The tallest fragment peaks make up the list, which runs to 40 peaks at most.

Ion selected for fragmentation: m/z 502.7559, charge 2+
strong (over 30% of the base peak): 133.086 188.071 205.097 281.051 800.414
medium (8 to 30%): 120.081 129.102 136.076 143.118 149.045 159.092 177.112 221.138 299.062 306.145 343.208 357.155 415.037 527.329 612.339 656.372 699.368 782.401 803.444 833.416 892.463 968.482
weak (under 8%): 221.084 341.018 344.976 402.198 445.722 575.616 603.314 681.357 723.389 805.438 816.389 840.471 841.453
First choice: KSGEPLSTW
Conf.: 99%
Theoretical neutral mass: 1003.4975 Da | Error: -0.2 ppm | Bond coverage: 4 of 8 | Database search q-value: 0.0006 | Observed mass: 1003.497 Da
Explained peaks: {"205.097": "y1 +W", "306.145": "y2 +T", "603.314": "y5 +PLS", "402.198": "b4", "612.339": "b6 +PL", "699.368": "b7 +S", "800.414": "b8 +T", "681.357": "b7-H2O", "782.401": "b8-H2O", "159.092": "immonium W"}

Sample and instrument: The material is from Homo sapiens. Sample conditions: material: primary tumor tissue (colon); clinical group: colorectal adenocarcinoma; extract: HLA class I peptides (W6/32 immunoprecipitation). The peptides were not produced by a protease digestion step. Spectra from Orbitrap Ascend.